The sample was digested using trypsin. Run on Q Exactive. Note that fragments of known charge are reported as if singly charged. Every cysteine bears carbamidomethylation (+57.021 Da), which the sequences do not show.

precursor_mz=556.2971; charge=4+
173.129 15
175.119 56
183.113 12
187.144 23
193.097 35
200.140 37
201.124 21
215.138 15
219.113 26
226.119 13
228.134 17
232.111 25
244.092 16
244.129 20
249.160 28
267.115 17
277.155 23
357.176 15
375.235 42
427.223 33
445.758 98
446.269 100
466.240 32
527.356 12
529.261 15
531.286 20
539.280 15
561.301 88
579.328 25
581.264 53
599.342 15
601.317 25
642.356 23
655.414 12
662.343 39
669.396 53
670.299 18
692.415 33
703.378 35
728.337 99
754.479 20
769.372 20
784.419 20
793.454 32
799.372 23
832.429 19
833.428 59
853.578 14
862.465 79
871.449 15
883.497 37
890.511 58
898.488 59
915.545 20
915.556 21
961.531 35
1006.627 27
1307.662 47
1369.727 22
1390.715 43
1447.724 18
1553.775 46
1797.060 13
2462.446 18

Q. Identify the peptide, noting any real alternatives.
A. AKLNELYGEDKVSLTDASLR (confident)

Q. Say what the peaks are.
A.
mz,ion
175.119,y1
183.113,b2-NH3
200.140,b2
357.176,LNE internal
375.235,y3
446.269,y4
539.280,b5-NH3
561.301,y5
662.343,y6
669.396,b6
862.465,y8
961.531,y9
1390.715,y13
1447.724,b13
1553.775,y14

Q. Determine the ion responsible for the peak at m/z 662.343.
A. The signal at m/z 662.343 corresponds to y6, namely the last 6 residues (TDASLR), charge 1+.

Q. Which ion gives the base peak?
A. At m/z 446.269: y4, corresponding to the last 4 residues (ASLR), charge 1+.

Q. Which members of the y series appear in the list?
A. y1, y3, y4, y5, y6, y8, y9, y13 and y14.